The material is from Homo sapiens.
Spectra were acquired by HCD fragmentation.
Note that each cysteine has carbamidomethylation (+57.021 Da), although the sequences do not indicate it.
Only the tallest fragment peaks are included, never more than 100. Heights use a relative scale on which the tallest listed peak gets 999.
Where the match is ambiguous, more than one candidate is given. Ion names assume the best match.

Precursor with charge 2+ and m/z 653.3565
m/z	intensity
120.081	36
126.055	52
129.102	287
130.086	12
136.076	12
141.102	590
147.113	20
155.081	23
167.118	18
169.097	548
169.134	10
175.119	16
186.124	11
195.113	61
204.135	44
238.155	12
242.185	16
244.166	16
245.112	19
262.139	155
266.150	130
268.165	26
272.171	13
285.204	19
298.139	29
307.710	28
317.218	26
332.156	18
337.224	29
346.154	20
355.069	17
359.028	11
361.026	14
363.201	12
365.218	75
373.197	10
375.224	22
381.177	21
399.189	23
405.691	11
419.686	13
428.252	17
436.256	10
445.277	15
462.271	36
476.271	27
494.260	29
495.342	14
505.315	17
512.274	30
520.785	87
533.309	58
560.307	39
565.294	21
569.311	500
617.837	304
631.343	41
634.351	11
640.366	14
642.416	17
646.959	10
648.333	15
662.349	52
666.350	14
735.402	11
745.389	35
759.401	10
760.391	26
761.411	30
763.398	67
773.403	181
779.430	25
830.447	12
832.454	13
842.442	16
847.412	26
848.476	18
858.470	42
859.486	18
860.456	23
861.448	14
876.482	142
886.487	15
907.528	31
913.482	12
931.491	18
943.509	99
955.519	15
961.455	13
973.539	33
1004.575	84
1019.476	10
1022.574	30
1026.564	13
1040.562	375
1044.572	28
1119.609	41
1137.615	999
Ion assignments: y2 +KD (262.139); y3 +I (375.224); y4 +T (476.271); y7 +PAE (773.403); y8 +L (886.487); y9 +G (943.509); y10 +P (1040.562); y10^2 (520.785); y11 +P (1137.615); y11^2 (569.311); y12^2 +P (617.837); b2 +AP (169.097); b3 +P (266.150); b4 +P (363.201); b6 +GL (533.309); b9 +PAE (830.447); b10 +T (931.491); b11 +I (1044.572); y2-NH3 (245.112); y10-NH3^2 (512.274); y11-H2O (1119.609); y11-H2O^2 (560.307); b10-H2O (913.482); b11-H2O (1026.564); a2 (141.102); a3 (238.155); a6 (505.315); PG internal (155.081); PP-CO internal (167.118); PP internal (195.113); IK internal (242.185); PGL internal (268.165); PAE internal (298.139); PPGL internal (365.218); PAET internal (399.189); PGLPA internal (436.256); PPPGL internal (462.271); PGLPAE internal (565.294); PAETIK internal (640.366)
Leading candidate: APPPGLPAETIKD [near certain, 99%]
PTMs: none | Molecular formula: C59H96N14O19 | Precursor mass error: +0.6 ppm | Share of listed intensity explained: 73% | Backbone bonds with an ion: 9 of 12 | Protein's organism: Homo sapiens | Residues whose order the peaks leave open: P7-E9, K12-D13